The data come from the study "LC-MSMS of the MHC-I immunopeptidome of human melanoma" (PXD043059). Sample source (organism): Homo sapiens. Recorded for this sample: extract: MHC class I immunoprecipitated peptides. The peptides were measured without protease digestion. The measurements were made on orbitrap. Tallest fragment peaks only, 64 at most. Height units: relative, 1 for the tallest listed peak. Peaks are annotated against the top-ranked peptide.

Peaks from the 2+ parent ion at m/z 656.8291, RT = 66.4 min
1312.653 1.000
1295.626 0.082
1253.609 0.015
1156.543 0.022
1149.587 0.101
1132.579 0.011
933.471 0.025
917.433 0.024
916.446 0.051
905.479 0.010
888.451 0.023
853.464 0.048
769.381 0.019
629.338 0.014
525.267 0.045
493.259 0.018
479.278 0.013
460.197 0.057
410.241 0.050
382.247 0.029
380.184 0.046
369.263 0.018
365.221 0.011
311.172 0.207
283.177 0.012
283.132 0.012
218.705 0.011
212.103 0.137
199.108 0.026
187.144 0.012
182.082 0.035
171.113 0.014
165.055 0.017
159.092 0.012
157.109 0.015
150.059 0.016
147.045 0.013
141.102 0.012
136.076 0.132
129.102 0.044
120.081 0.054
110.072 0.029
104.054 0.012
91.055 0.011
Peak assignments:
ion	m/z
imm. M	104.054
imm. F	120.081
imm. Y	136.076
y1	182.082
y2	283.132
y3	380.184
b4	460.197
b7-NH3	769.381
y7	853.464
a8	905.479
b8-NH3	916.446
b8	933.471
y10	1156.543
precursor	1312.653
Potential peptides:
  RGMDRGLFPTY 0.99
Modified residues: none
Chemical formula: C58H89N17O16S
Calculated monoisotopic mass: 1311.6394 Da
Error: +3.2 ppm
Explained intensity: 59%
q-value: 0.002
Protein match: Tubby-related protein 3 (TULP3, O75386)
Neutral mass: 1311.644 Da
Stretches of unproven order: G2-D4, R5-F8